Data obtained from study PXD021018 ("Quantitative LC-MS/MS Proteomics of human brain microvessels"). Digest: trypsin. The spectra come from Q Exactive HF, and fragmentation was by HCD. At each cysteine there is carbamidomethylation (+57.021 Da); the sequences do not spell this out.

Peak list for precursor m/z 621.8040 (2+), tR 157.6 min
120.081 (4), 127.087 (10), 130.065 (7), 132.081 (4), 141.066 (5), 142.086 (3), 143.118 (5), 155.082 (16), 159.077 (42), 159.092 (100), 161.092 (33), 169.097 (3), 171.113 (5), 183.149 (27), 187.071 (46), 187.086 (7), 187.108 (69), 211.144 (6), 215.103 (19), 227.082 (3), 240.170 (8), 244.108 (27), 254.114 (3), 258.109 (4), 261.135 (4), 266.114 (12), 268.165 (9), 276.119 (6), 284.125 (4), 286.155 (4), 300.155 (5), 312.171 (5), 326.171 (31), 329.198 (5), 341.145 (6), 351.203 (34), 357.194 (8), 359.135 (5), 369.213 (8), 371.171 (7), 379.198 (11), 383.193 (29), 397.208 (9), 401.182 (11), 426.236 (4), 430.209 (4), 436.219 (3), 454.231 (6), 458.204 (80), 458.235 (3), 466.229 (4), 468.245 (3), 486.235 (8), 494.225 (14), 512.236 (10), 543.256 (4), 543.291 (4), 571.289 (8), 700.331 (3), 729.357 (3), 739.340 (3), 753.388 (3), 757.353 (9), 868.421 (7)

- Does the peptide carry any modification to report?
  No, nothing to report.

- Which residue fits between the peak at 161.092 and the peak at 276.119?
  Gap of 115.027 observed, consistent with residue mass 115.027 for aspartate (D).

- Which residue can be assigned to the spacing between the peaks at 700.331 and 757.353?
  Difference 57.022, in line with glycine (G) (residue mass 57.021).

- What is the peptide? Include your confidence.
  - DVWGIEGPIDAA: 0.99

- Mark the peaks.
  - y2, 161.092
- y3, 276.119
- b2, 215.103
- b3, 401.182
- b4, 458.204
- b5, 571.289
- b6, 700.331
- b7, 757.353
- y3-H2O, 258.109
- y5-H2O, 468.245
- b7-H2O, 739.340
- a2, 187.108
- a4, 430.209
- a5, 543.291
- a7, 729.357
- GP-CO internal, 127.087
- GI-CO internal, 143.118
- GP internal, 155.082
- EG-CO internal, 159.077
- GI internal, 171.113
- PI-CO internal, 183.149
- EG internal, 187.071
- PI internal, 211.144
- WG internal, 244.108
- EGP-H2O internal, 266.114
- GPI internal, 268.165
- EGP internal, 284.125
- VW internal, 286.155
- GIE internal, 300.155
- PID internal, 326.171
- WGI internal, 357.194
- GPID internal, 383.193
- IEGP internal, 397.208
- WGIE internal, 486.235
- Imm-W, 159.092

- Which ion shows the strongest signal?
  Assignment for m/z 159.092: Imm-W, i.e. the immonium ion of tryptophan.

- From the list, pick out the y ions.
  y2 and y3.